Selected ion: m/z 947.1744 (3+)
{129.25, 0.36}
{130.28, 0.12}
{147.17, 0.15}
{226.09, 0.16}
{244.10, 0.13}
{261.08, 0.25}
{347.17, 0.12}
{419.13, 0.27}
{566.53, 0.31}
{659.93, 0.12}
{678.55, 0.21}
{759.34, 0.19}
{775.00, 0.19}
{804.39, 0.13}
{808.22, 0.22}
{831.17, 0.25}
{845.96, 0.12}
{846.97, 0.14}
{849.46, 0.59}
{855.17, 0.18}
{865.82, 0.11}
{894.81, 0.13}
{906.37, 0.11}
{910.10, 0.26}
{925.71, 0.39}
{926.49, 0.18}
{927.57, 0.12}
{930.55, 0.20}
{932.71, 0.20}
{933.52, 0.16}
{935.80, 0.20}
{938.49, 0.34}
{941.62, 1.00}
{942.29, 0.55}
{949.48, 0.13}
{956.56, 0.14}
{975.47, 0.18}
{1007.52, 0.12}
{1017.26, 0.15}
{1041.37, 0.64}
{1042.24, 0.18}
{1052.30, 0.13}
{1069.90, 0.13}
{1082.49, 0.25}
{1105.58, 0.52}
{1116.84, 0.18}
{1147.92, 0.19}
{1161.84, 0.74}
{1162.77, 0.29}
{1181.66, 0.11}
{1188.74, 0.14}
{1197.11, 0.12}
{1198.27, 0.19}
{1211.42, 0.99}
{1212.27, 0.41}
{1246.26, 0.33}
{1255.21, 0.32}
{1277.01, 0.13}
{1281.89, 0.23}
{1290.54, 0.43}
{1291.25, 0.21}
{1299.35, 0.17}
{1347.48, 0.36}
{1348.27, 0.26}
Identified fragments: 147.17 = y1 +K; 261.08 = y2 +N; 419.13 = y4 +SA; 759.34 = y8; 975.47 = y10 +TD; 566.53 = y11++ +R; 1082.49 = y20++; 855.17 = b15++; 1041.37 = b18++ +RTD; 1069.90 = b19++ +G; 1161.84 = b21++ +AL; 775.00 = b21+++; 1211.42 = b22++ +V; 1290.54 = b24++ +SA; 1347.48 = b25++ +N; 244.10 = y2-NH3; 845.96 = b15-H2O++
Top candidate: LLTHPDRNGIVYTLDRTDGALVSANK
Confidence: strong
PTMs: none
Precursor mass error: +0.9 ppm
Share of listed intensity explained: 33%
Cleavages seen: 9 of 25
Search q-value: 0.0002
Measured neutral mass: 2838.501 Da

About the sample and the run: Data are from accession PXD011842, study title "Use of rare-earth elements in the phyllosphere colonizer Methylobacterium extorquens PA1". Source organism: Methylorubrum extorquens PA1. Experimental condition: strain: PA1; material: bacterial cells. Protease for the digest: trypsin. Acquisition details: instrument Orbitrap Fusion, fragmentation HCD. Low-resolution MS/MS; allow 0.5 m/z on fragment masses.